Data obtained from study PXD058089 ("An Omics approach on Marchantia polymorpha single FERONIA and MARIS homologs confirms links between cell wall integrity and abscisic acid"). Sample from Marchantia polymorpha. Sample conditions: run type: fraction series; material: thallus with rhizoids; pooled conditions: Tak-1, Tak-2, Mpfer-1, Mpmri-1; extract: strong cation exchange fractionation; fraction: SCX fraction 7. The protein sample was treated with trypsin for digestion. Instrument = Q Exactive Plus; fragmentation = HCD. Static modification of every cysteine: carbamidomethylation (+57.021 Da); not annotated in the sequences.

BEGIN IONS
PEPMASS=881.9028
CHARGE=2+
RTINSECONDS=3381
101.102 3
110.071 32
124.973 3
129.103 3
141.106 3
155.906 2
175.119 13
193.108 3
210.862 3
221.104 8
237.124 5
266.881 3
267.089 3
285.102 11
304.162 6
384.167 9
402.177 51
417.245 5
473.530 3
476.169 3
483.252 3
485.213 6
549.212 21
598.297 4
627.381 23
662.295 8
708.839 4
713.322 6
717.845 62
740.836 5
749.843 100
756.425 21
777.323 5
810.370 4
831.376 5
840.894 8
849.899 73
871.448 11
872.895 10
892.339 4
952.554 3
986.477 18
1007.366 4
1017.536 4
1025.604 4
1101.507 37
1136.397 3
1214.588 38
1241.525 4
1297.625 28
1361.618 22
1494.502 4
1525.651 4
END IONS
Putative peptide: TYHM(+15.99)IDDDEPILER - very strong, 99%
Chemical formula: C75H115N19O28S
Precursor mass error: +1.7 ppm
Matched intensity: 87%
Residues whose order the peaks leave open: P10-I11
Ions assigned: 110.071 immonium H | 175.119 y1+ | 237.124 a2+ | 285.102 int(HM(+15.99)) | 304.162 y2+ | 384.167 b3-H2O+ | 402.177 b3+ | 417.245 y3+ | 485.213 b4-CH4SO+ | 549.212 b4+ | 598.297 b5-CH4SO+ | 627.381 y5+ | 662.295 b5+ | 713.322 b6-CH4SO+ | 717.845 y12-CH4SO++ | 740.836 y12-H2O++ | 749.843 y12++ | 756.425 y6+ | 777.323 b6+ | 831.376 y13++ | 849.899 prec-CH4SO++ | 871.448 y7+ | 872.895 prec-H2O++ | 986.477 y8+ | 1101.507 y9+ | 1214.588 y10+ | 1297.625 y11-CH4SO+ | 1361.618 y11+